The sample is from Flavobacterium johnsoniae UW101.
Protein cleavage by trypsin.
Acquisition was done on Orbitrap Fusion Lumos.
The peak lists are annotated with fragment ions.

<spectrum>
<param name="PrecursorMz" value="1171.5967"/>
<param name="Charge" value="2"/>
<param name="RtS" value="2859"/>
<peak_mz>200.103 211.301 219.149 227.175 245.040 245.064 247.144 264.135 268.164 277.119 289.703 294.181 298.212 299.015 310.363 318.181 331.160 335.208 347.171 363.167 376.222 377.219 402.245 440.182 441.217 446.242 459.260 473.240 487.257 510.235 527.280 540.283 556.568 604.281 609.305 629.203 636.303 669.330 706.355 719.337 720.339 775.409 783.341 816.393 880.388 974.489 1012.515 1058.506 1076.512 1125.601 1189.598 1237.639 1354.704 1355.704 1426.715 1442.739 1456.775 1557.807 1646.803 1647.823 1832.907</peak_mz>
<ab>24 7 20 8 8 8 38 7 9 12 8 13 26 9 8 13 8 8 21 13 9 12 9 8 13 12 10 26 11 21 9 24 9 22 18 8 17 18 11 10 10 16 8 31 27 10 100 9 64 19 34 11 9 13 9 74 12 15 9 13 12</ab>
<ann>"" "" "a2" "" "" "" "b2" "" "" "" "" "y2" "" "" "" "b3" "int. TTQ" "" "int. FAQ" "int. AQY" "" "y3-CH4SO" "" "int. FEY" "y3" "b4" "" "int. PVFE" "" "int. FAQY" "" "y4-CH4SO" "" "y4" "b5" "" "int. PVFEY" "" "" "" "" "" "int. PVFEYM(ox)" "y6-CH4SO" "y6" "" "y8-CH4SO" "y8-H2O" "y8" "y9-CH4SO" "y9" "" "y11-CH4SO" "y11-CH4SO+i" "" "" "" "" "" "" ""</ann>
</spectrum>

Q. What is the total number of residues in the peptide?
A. Its length is 19 residues.

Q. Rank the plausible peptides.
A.
1. VFAQYLTTTQIPVFEYM(ox)FK - 99%
Probable second peptide in the scan: IIAVLDAGFPGVNTAQPFENLR [z=2] - 227.175 [b2], 298.212 [b3], 402.245 [y3], 775.409 [y6], 1442.739 [y13]